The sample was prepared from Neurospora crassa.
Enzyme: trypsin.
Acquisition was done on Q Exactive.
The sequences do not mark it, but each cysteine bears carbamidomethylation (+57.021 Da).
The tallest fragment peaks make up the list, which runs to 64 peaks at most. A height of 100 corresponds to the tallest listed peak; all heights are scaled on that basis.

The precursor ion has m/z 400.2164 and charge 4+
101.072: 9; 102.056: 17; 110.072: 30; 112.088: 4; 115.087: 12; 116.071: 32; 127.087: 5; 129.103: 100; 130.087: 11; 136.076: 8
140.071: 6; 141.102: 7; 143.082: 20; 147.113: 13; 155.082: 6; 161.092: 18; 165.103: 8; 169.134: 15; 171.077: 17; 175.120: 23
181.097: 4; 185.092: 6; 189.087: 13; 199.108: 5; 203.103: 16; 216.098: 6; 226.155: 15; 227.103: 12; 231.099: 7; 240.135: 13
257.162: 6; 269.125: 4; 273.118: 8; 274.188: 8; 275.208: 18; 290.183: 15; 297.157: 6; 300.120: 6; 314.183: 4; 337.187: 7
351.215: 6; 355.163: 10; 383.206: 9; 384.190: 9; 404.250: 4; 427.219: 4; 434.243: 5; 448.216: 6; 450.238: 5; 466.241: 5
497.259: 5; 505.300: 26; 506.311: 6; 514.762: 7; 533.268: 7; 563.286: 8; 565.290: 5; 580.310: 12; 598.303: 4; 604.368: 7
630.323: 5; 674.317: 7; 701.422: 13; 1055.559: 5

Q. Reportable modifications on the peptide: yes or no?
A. No.

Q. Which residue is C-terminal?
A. Lysine, written K.

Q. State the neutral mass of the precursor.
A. Neutral mass: 1596.836 Da; formula: (m/z − 1.00728) × 4.

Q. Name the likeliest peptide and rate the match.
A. STEPKPEQPVTEKK
Posterior probability: 0.99

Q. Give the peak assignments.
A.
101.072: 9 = Q immonium; 102.056: 17 = E immonium; 110.072: 30 = unassigned; 112.088: 4 = unassigned; 115.087: 12 = unassigned; 116.071: 32 = unassigned; 127.087: 5 = unassigned; 129.103: 100 = y1-H2O; 130.087: 11 = y1-NH3; 136.076: 8 = unassigned
140.071: 6 = unassigned; 141.102: 7 = unassigned; 143.082: 20 = unassigned; 147.113: 13 = y1; 155.082: 6 = unassigned; 161.092: 18 = a2; 165.103: 8 = unassigned; 169.134: 15 = unassigned; 171.077: 17 = b2-H2O; 175.120: 23 = unassigned
181.097: 4 = unassigned; 185.092: 6 = unassigned; 189.087: 13 = b2; 199.108: 5 = unassigned; 203.103: 16 = unassigned; 216.098: 6 = unassigned; 226.155: 15 = unassigned; 227.103: 12 = unassigned; 231.099: 7 = unassigned; 240.135: 13 = unassigned
257.162: 6 = unassigned; 269.125: 4 = unassigned; 273.118: 8 = unassigned; 274.188: 8 = unassigned; 275.208: 18 = y2; 290.183: 15 = unassigned; 297.157: 6 = unassigned; 300.120: 6 = b3-H2O; 314.183: 4 = unassigned; 337.187: 7 = unassigned
351.215: 6 = y6(2+); 355.163: 10 = internal PEQ; 383.206: 9 = unassigned; 384.190: 9 = unassigned; 404.250: 4 = y3; 427.219: 4 = internal PVTE; 434.243: 5 = unassigned; 448.216: 6 = unassigned; 450.238: 5 = unassigned; 466.241: 5 = unassigned
497.259: 5 = unassigned; 505.300: 26 = y4; 506.311: 6 = unassigned; 514.762: 7 = unassigned; 533.268: 7 = unassigned; 563.286: 8 = unassigned; 565.290: 5 = unassigned; 580.310: 12 = internal PKPEQ; 598.303: 4 = unassigned; 604.368: 7 = y5
630.323: 5 = unassigned; 674.317: 7 = unassigned; 701.422: 13 = y6; 1055.559: 5 = y9

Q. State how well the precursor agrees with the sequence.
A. By calculation the m/z is 400.2163, which means an error of +0.4 ppm.

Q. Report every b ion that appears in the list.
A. b2.

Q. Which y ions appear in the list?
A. y1, y2, y3, y4, y5, y6 and y9.